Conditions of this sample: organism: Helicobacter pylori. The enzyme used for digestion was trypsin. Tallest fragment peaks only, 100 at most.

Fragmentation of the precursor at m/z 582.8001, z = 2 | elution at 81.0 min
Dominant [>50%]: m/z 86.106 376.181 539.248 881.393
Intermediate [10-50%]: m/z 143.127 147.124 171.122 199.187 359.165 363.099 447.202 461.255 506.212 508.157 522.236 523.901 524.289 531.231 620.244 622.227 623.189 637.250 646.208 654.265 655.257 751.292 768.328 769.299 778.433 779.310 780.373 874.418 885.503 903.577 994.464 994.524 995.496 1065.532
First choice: VAILNDYNDK - 99%
Mods: none | Elemental formula: C51H81N13O18 | Calculated monoisotopic mass: 1163.5823 Da | Precursor mass error: +2.9 ppm | Matched intensity: 31% | Cleavages seen: 6 of 9 | Measured neutral mass: 1163.586 Da
Peaks accounted for:
m/z 376.181: y3
m/z 539.248: y4
m/z 637.250: y5-17
m/z 654.265: y5
m/z 751.292: y6-17
m/z 768.328: y6
m/z 881.393: y7
m/z 1065.532: y9